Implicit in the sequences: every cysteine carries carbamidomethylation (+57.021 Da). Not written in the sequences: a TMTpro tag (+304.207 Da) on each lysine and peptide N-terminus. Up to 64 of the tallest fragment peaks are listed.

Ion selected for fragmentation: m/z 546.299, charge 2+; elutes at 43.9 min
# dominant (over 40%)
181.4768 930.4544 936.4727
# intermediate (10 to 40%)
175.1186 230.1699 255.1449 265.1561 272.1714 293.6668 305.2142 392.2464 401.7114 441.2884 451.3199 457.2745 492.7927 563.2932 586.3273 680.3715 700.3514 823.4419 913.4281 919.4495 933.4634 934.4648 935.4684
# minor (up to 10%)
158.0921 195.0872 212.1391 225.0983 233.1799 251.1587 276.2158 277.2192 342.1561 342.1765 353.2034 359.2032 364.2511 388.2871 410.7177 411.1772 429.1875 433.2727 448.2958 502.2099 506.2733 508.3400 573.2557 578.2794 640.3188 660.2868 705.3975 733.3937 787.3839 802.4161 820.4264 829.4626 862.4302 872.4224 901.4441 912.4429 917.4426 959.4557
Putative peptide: SHGFSPR
Chance of being right: 99%
Alternative assignments: none
Modifications: only the fixed ones | Elemental formula: C42[13C]7H75N13[15N]2O13 | Monoisotopic mass: 1090.5844 Da | Matched intensity: 23% | Bonds covered: 6 of 6 | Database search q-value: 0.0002 | Neutral mass: 1090.583 Da | Residues whose order the peaks leave open: none
Assignments: {"175.12": "y1 +R", "272.17": "y2 +P", "359.20": "y3 +S", "506.27": "y4 +F", "563.29": "y5 +G", "700.35": "y6 +H", "392.25": "b1 +S", "586.33": "b3 +HG", "733.39": "b4 +F", "820.43": "b5 +S", "410.72": "b5 2+", "158.09": "y1-NH3", "255.14": "y2-NH3", "342.18": "y3-NH3", "802.42": "b5-H2O", "401.71": "b5-H2O 2+", "364.25": "a1", "705.40": "a4", "305.21": "intact tag"}

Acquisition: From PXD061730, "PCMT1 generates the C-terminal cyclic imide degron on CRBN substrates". The study covers Homo sapiens and Mus musculus. Urea lysis, reduction and alkylation, methanol-chloroform precipitation, Lys-C/trypsin digestion, TMTpro 16-plex labelling, high-pH reverse-phase fractionation into 20 pooled fractions, LC-MS/MS on an Orbitrap Eclipse. Conditions of this sample: run type: fraction series; material: hippocampus; tmt channels: wild type and Crbn knockout mice (4 each); fraction: 10. The proteins underwent trypsin digestion. Instrument: Orbitrap Eclipse (fragmentation by HCD).